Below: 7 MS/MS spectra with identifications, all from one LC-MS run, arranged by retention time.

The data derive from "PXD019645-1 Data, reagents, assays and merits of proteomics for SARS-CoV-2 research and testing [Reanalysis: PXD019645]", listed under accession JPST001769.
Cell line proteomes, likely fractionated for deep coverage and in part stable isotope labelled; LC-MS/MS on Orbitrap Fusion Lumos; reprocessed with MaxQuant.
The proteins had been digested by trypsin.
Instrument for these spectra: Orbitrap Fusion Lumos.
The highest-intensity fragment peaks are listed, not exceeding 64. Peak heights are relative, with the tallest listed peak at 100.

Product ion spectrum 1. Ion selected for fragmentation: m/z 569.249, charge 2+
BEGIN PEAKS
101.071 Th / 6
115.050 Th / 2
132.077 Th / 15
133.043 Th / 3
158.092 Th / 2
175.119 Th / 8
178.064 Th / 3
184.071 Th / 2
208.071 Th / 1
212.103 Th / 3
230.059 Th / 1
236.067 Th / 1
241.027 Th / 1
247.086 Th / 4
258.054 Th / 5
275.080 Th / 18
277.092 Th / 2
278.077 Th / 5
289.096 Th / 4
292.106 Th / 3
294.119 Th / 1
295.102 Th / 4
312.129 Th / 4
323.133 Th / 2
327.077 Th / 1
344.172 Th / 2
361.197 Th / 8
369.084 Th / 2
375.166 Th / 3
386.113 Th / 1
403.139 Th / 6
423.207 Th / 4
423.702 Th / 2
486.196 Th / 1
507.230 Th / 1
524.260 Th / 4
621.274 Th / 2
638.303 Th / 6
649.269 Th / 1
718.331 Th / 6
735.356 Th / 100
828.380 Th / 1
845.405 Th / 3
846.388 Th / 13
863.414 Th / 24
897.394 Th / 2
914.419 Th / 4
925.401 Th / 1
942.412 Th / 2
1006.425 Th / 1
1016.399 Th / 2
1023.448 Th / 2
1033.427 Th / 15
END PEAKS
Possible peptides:
* NC(cam)QPNYWR, probability 99%
PTMs: carbamidomethylation on C2; Formula: C49H68N16O14S; Bond coverage: 7 of 7; Precursor neutral mass: 1136.483 Da
Fragment annotation: 175.119 = y1; 361.197 = y2; 524.260 = y3; 638.303 = y4; 735.356 = y5; 863.414 = y6; 1023.448 = y7; 275.080 = b2; 403.139 = b3; 158.092 = y1-NH3; 344.172 = y2-NH3; 507.230 = y3-NH3; 621.274 = y4-NH3; 718.331 = y5-NH3; 846.388 = y6-NH3; 1006.425 = y7-NH3; 258.054 = b2-NH3; 386.113 = b3-NH3; 247.086 = a2; 212.103 = PN internal; 289.096 = C(cam)Q internal; 375.166 = PNY internal; 101.071 = imm Q; 133.043 = imm C(cam)

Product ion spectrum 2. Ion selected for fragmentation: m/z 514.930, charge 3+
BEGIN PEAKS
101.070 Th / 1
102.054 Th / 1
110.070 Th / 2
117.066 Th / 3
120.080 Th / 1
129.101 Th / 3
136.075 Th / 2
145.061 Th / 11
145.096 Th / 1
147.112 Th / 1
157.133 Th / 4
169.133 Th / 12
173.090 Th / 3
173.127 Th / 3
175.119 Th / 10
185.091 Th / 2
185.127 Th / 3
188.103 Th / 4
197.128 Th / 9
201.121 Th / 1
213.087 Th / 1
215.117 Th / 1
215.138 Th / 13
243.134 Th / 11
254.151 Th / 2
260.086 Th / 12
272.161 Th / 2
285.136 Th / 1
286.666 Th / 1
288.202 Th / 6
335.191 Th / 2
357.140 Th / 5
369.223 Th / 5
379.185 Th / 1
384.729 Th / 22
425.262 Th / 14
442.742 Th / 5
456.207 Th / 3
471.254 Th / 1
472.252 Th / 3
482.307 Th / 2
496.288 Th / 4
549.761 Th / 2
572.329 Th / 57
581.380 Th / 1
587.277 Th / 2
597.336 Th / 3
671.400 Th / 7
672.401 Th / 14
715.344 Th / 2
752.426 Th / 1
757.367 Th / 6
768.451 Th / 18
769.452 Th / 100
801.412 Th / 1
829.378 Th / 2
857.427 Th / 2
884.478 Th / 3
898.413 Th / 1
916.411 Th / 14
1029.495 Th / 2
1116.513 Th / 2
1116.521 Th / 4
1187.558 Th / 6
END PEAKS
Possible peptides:
* LEIASLSNQDHTSK, probability 99%
PTMs: none; Formula: C64H107N19O25; Bond coverage: 11 of 13; Precursor neutral mass: 1541.768 Da
Fragment annotation: 147.112 = y1; 335.191 = y3; 472.252 = y4; 587.277 = y5; 715.344 = y6; 829.378 = y7; 916.411 = y8; 1029.495 = y9; 1116.521 = y10; 1187.558 = y11; 243.134 = b2; 129.101 = y1-H2O; 285.136 = y5-H2O 2+; 549.761 = y10-H2O 2+; 215.138 = a2; 101.070 = imm Q; 102.054 = imm E; 110.070 = imm H

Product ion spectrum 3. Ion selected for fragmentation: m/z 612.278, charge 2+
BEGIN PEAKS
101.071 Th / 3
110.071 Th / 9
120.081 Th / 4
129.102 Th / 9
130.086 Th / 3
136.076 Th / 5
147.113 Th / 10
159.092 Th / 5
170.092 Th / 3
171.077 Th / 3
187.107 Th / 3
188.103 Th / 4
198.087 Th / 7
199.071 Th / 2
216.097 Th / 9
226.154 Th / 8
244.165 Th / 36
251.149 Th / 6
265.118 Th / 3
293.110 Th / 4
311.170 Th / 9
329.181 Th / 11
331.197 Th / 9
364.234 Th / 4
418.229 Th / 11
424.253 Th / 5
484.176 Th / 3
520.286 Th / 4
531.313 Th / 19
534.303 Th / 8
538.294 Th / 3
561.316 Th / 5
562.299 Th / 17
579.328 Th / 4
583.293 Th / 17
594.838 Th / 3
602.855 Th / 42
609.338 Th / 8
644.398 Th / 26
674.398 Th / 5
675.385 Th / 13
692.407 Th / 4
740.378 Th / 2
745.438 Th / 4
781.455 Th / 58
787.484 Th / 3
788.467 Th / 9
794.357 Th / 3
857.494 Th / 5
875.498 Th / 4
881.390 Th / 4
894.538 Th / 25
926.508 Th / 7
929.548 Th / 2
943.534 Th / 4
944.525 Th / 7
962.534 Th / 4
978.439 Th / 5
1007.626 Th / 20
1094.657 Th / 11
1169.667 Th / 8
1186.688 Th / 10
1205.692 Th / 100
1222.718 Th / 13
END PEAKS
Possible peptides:
* WC(cam)HMPFFAK, probability 90%
PTMs: carbamidomethylation on C2; Formula: C59H78N14O11S2; Bond coverage: 3 of 8; Precursor neutral mass: 1222.541 Da
Fragment annotation: 147.113 = y1; 609.338 = y5; 740.378 = y6; 484.176 = b3; 129.102 = y1-H2O; 130.086 = y1-NH3; 110.071 = imm H; 120.081 = imm F; 159.092 = imm W

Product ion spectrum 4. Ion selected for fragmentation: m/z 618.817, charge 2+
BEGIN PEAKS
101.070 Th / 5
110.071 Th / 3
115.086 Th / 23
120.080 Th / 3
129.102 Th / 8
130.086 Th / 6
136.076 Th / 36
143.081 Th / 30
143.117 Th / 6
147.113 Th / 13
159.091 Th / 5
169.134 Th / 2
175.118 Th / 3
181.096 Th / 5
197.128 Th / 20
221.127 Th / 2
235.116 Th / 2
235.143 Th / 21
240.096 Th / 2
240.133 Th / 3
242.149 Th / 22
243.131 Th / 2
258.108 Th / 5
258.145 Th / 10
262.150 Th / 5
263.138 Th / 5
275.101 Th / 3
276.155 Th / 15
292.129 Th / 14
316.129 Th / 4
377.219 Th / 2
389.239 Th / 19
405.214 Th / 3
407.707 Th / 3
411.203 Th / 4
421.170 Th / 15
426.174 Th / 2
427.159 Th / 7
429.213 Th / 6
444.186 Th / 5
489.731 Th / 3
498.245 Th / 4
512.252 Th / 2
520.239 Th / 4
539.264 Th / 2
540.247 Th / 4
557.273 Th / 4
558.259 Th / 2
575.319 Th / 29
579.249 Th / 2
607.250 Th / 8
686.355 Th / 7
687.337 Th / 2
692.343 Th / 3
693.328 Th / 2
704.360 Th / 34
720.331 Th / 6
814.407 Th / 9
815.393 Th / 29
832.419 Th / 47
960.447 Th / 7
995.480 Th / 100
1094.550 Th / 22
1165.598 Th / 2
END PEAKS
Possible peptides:
* AAVYQEWLEK, probability 99%
PTMs: none; Formula: C58H85N13O17; Bond coverage: 9 of 9; Precursor neutral mass: 1235.619 Da
Fragment annotation: 147.113 = y1; 276.155 = y2; 389.239 = y3; 575.319 = y4; 704.360 = y5; 832.419 = y6; 995.480 = y7; 498.245 = y7 2+; 1094.550 = y8; 1165.598 = y9; 143.081 = b2; 242.149 = b3; 405.214 = b4; 129.102 = y1-H2O; 130.086 = y1-NH3; 258.145 = y2-H2O; 686.355 = y5-H2O; 687.337 = y5-NH3; 814.407 = y6-H2O; 815.393 = y6-NH3; 407.707 = y6-H2O 2+; 489.731 = y7-NH3 2+; 539.264 = y8-NH3 2+; 115.086 = a2; 377.219 = a4; 235.143 = VY-CO internal; 240.096 = QE-H2O internal; 258.108 = QE internal; 263.138 = VY internal; 292.129 = YQ internal; 316.129 = EW internal; 411.203 = EWL-H2O internal; 421.170 = YQE internal; 426.174 = QEW-H2O internal; 429.213 = EWL internal; 444.186 = QEW internal; 520.239 = VYQE internal; 557.273 = QEWL internal; 558.259 = EWLE internal; 607.250 = YQEW internal; 101.070 = imm Q; 136.076 = imm Y; 159.091 = imm W

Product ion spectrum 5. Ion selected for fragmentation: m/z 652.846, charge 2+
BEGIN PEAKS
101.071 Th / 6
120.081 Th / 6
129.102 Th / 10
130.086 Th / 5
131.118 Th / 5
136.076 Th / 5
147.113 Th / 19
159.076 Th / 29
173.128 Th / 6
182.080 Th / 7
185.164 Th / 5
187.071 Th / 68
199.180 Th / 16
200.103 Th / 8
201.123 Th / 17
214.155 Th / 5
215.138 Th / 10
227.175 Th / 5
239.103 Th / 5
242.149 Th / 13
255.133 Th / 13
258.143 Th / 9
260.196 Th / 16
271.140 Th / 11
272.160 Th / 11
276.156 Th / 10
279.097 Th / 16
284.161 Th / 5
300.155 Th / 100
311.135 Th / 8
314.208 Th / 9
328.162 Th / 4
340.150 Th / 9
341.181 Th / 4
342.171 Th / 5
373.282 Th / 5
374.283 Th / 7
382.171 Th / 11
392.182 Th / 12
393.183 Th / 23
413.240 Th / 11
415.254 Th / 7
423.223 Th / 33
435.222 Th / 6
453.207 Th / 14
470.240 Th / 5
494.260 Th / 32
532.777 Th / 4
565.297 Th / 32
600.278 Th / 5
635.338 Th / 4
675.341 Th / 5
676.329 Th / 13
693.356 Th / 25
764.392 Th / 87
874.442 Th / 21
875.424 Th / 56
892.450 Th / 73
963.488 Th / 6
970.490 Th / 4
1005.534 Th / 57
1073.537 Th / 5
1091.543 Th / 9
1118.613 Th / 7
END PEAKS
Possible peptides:
* DALLQAQAAFEK, probability 99%
PTMs: none; Formula: C58H93N15O19; Bond coverage: 10 of 11; Precursor neutral mass: 1303.677 Da
Fragment annotation: 147.113 = y1; 276.156 = y2; 423.223 = y3; 494.260 = y4; 565.297 = y5; 693.356 = y6; 764.392 = y7; 892.450 = y8; 1005.534 = y9; 1118.613 = y10; 187.071 = b2; 300.155 = b3; 413.240 = b4; 129.102 = y1-H2O; 130.086 = y1-NH3; 258.143 = y2-H2O; 675.341 = y6-H2O; 676.329 = y6-NH3; 874.442 = y8-H2O; 875.424 = y8-NH3; 159.076 = a2; 272.160 = a3; 199.180 = LL-CO internal; 200.103 = QA internal; 214.155 = LQ-CO internal; 227.175 = LL internal; 242.149 = LQ internal; 271.140 = AQA internal; 328.162 = QAQ internal; 101.071 = imm Q; 120.081 = imm F

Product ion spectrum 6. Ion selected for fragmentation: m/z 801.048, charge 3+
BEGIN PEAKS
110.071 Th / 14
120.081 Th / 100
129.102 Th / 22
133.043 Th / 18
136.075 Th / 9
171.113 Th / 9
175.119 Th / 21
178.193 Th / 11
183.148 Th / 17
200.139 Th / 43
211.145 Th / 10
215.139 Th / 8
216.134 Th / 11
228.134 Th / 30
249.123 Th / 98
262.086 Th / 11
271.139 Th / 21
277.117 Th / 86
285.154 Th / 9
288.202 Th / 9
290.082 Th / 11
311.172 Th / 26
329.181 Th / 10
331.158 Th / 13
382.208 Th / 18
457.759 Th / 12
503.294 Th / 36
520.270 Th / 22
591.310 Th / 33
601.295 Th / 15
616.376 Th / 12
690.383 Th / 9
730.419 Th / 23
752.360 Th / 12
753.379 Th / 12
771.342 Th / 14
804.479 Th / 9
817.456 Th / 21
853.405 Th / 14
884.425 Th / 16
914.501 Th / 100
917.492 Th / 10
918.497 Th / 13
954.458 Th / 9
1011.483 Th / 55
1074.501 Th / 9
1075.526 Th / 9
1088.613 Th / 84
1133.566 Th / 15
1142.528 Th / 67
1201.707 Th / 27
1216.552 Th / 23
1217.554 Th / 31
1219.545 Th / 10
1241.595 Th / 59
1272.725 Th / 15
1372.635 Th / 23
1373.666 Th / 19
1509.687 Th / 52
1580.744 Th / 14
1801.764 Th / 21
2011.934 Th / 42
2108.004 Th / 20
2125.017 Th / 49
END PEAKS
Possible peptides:
* FELGSSSIAHMVMGTTNQFSTR, probability 99%
PTMs: none; Formula: C102H161N29O34S2; Bond coverage: 12 of 21; Precursor neutral mass: 2400.122 Da
Fragment annotation: 175.119 = y1; 752.360 = y6; 853.405 = y7; 954.458 = y8; 1011.483 = y9; 1142.528 = y10; 1241.595 = y11; 1372.635 = y12; 1509.687 = y13; 1580.744 = y14; 2011.934 = y19; 2125.017 = y20; 277.117 = b2; 2108.004 = y20-NH3; 249.123 = a2; 171.113 = LG internal; 110.071 = imm H; 120.081 = imm F

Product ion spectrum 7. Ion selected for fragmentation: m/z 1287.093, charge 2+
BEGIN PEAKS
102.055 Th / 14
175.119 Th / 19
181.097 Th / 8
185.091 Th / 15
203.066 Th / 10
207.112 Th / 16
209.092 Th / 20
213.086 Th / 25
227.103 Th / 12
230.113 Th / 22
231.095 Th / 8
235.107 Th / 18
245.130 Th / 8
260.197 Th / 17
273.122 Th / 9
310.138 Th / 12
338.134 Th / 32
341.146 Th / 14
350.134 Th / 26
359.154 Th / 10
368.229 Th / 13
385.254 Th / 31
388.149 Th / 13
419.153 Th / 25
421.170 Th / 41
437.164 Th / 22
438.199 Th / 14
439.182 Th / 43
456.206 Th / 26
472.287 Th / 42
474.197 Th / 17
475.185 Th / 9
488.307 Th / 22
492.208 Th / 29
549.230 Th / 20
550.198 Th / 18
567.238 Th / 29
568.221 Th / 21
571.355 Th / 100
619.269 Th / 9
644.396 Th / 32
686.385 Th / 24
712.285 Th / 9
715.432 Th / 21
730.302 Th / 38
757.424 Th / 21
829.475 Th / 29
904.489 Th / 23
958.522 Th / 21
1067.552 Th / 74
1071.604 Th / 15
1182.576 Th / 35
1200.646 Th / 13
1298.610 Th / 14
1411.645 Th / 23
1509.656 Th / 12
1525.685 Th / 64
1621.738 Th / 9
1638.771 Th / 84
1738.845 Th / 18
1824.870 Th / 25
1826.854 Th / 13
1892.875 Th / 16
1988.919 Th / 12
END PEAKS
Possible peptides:
* SFDSMISTNC(cam)TEELENAGVEVLK, probability 99%
PTMs: carbamidomethylation on C10; Formula: C107H173N27O42S2; Bond coverage: 12 of 22; Precursor neutral mass: 2572.171 Da
Fragment annotation: 260.197 = y2; 488.307 = y4; 644.396 = y6; 715.432 = y7; 829.475 = y8; 958.522 = y9; 1071.604 = y10; 1200.646 = y11; 1892.875 = y17; 235.107 = b2; 350.134 = b3; 437.164 = b4; 419.153 = b4-H2O; 550.198 = b5-H2O; 207.112 = a2; 102.055 = imm E